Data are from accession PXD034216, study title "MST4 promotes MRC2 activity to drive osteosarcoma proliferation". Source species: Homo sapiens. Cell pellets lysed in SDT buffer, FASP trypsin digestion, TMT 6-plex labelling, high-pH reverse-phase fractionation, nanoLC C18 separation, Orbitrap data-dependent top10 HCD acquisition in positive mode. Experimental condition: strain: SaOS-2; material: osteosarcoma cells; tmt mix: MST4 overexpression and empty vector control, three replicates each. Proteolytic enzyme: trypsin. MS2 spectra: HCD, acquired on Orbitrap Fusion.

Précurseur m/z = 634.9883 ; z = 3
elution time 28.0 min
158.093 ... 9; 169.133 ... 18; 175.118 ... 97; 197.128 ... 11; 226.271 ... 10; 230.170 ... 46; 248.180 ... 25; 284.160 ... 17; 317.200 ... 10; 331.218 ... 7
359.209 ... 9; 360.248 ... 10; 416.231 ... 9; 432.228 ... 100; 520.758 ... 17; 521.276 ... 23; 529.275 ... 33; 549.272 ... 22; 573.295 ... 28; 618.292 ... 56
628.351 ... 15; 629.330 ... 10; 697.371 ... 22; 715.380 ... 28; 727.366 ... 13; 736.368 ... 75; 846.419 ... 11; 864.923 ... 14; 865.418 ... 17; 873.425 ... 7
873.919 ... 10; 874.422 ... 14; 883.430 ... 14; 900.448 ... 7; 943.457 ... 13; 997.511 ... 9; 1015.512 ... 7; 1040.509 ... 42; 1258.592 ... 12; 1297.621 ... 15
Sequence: [+229.1629]-SDPVSMPGSSRPVSDR - firm, 99%
Modified residues: a TMT 6/10/11-plex tag on the N-terminus
Monoisotopic mass: 1901.9468 Da
Precursor mass error: -2.0 ppm
Matched intensity: 70%
Bond coverage: 8 of 15
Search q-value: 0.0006
Protein: BCAS3 microtubule associated cell migration factor (BCAS3, Q9H6U6)
Taxon: Homo sapiens
Neutral mass: 1901.943 Da
Order not shown by the fragments: P7-R11, P12-D15
Ion assignments: 158.09: y1-17, 169.13: PV-28 internal, 175.12: y1, 197.13: PV internal, 230.17: cleaved tag, 284.16: PVS internal, 317.20: b1, 432.23: b2, 520.76: y10-17^2, 529.28: b3, 573.30: y5, 628.35: b4, 697.37: b5-18, 715.38: b5, 727.37: y14-18^2, 736.37: y14^2, 846.42: b6, 864.92: b15^2, 865.42: b15^2 13C, 1040.51: y10-17, 1258.59: y12-17